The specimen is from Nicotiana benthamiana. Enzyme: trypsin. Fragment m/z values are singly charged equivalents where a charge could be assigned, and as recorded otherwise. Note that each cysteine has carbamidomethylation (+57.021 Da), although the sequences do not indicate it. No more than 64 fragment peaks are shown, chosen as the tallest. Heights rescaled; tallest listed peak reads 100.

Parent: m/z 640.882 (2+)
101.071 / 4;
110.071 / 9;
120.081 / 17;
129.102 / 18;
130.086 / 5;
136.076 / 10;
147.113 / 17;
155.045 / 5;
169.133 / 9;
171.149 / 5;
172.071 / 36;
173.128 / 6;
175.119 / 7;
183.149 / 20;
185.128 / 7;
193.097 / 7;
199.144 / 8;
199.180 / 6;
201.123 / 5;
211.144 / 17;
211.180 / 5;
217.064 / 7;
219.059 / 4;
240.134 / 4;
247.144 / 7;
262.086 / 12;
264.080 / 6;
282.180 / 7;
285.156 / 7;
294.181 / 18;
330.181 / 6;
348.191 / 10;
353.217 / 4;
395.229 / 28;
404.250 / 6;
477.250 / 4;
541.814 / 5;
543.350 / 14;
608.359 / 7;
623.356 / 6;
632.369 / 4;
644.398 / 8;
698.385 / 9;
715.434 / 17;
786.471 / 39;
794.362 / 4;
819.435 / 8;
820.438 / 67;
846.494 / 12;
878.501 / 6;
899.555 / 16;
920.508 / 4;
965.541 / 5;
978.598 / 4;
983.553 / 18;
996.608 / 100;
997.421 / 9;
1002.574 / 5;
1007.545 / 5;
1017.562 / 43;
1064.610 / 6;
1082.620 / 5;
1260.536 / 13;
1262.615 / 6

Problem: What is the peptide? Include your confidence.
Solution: GNLPLAATPSIVK
Posterior probability: 99%

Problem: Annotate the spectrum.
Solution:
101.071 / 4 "unassigned";
110.071 / 9 "unassigned";
120.081 / 17 "unassigned";
129.102 / 18 "y1-H2O";
130.086 / 5 "y1-NH3";
136.076 / 10 "unassigned";
147.113 / 17 "y1";
155.045 / 5 "b2-NH3";
169.133 / 9 "unassigned";
171.149 / 5 "unassigned";
172.071 / 36 "b2";
173.128 / 6 "unassigned";
175.119 / 7 "unassigned";
183.149 / 20 "unassigned";
185.128 / 7 "unassigned";
193.097 / 7 "unassigned";
199.144 / 8 "unassigned";
199.180 / 6 "unassigned";
201.123 / 5 "unassigned";
211.144 / 17 "unassigned";
211.180 / 5 "unassigned";
217.064 / 7 "unassigned";
219.059 / 4 "unassigned";
240.134 / 4 "unassigned";
247.144 / 7 "unassigned";
262.086 / 12 "unassigned";
264.080 / 6 "unassigned";
282.180 / 7 "internal PLA";
285.156 / 7 "b3";
294.181 / 18 "unassigned";
330.181 / 6 "unassigned";
348.191 / 10 "unassigned";
353.217 / 4 "internal PLAA";
395.229 / 28 "unassigned";
404.250 / 6 "unassigned";
477.250 / 4 "unassigned";
541.814 / 5 "unassigned";
543.350 / 14 "y5";
608.359 / 7 "unassigned";
623.356 / 6 "unassigned";
632.369 / 4 "precursor-NH3 2+";
644.398 / 8 "y6";
698.385 / 9 "unassigned";
715.434 / 17 "y7";
786.471 / 39 "y8";
794.362 / 4 "unassigned";
819.435 / 8 "unassigned";
820.438 / 67 "unassigned";
846.494 / 12 "unassigned";
878.501 / 6 "unassigned";
899.555 / 16 "y9";
920.508 / 4 "unassigned";
965.541 / 5 "unassigned";
978.598 / 4 "y10-H2O";
983.553 / 18 "unassigned";
996.608 / 100 "y10";
997.421 / 9 "unassigned";
1002.574 / 5 "unassigned";
1007.545 / 5 "unassigned";
1017.562 / 43 "unassigned";
1064.610 / 6 "unassigned";
1082.620 / 5 "unassigned";
1260.536 / 13 "unassigned";
1262.615 / 6 "unassigned"

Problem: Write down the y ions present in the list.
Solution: y1, y5, y6, y7, y8, y9 and y10.

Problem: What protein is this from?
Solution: protein disulfide-isomerase (LOC104249871, A0A1U7YZY3, Nicotiana sylvestris), residues 387 to 399 (shared; other genes: 3).

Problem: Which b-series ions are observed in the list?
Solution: b2 and b3.